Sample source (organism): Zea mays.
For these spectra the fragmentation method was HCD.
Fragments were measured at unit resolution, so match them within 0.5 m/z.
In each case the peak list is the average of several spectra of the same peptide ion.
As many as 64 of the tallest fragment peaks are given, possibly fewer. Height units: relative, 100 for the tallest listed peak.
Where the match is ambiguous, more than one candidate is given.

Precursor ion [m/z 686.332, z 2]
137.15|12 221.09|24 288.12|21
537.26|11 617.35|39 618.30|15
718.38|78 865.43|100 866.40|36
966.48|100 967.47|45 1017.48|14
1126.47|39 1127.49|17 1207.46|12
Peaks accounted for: 288.12 -> y2 | 617.35 -> y5 | 618.30 -> y5 isotope | 718.38 -> y6 | 865.43 -> y7 | 866.40 -> y7 isotope | 966.48 -> y8 | 967.47 -> y8 isotope | 1126.47 -> y9 | 1127.49 -> y9 isotope
Proposed peptides:
1) GSTC[Carbamidomethyl]TFTESILR (near certain)
PTMs: carbamidomethylation on C4; Matched intensity: 87%; Bonds covered: 6 of 11